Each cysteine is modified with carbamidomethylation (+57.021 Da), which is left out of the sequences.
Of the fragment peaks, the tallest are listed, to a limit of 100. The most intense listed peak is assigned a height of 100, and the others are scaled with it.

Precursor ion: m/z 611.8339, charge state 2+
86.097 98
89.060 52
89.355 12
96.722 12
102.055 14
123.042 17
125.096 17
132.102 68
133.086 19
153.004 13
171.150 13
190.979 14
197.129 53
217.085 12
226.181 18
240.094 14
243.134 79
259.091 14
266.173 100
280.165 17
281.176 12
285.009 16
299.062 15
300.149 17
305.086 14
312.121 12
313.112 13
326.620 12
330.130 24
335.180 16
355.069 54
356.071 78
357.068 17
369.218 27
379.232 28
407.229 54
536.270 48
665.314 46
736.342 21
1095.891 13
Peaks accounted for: 132.102: y1; 407.229: b4; 536.270: b5; 665.314: b6; 243.134: y2-H2O; 280.165: a3; 379.232: a4; 312.121: int(EEA-H2O); 330.130: int(EEA); 86.097: immonium L/I; 102.055: immonium E
Sequence: [Gln->pyro-Glu]-QPVVEEALIEL
Posterior probability: 99%
Backbone bonds with an ion: 4 of 10; Source protein: Vacuolar protein sorting-associated protein 27 (SMACR_06189, A0A8S8ZTN2); Position in protein: 712-722; Precursor neutral mass: 1221.653 Da

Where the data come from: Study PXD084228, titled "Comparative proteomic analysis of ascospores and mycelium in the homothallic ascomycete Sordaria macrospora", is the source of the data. Organism: Sordaria macrospora. Proteins were subjected to digestion with trypsin. Instrument = Q Exactive HF; fragmentation = HCD.